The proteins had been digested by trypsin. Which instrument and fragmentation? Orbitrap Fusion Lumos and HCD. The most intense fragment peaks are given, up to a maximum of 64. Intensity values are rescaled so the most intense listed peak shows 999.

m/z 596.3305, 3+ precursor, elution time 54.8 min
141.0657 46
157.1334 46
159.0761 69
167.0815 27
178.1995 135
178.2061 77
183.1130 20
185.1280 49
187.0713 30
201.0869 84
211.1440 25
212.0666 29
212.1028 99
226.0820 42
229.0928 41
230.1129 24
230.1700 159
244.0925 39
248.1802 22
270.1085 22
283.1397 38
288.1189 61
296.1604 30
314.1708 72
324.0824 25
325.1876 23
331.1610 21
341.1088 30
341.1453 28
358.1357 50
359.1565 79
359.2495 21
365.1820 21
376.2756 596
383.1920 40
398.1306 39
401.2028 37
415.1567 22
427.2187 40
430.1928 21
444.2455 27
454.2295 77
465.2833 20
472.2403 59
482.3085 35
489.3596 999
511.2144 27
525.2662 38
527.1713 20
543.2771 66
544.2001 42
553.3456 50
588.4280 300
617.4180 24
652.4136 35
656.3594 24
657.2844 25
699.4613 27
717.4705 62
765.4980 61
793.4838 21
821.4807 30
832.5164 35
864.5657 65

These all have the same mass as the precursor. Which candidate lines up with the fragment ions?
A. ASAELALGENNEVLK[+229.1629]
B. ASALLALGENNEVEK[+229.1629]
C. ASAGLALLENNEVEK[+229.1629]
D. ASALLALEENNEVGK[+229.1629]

A, peptide ASAELALGENNEVLK[+229.1629].

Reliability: 0.99
Identified fragments: [(489.36, "y2"), (376.28, "y1"), (588.43, "y3"), (230.17, "tag ion"), (212.10, "b3-H2O"), (201.09, "internal AE"), (359.16, "b4"), (454.23, "b5-H2O"), (314.17, "internal AEL"), (159.08, "b2"), (543.28, "b6"), (717.47, "y4"), (288.12, "internal SAE"), (472.24, "b5"), (358.14, "internal ENN"), (185.13, "internal LA"), (141.07, "b2-H2O"), (157.13, "internal LA-CO"), (226.08, "internal EN-H2O"), (229.09, "internal NN"), (244.09, "internal EN"), (525.27, "b6-H2O"), (401.20, "internal SAEL"), (296.16, "internal AEL-H2O"), (187.07, "internal GE"), (341.15, "b4-H2O"), (444.25, "a5"), (699.46, "y4-H2O"), (656.36, "b7"), (230.11, "b3"), (415.16, "internal GENN"), (270.11, "internal SAE-H2O"), (359.25, "y1-NH3"), (331.16, "a4")]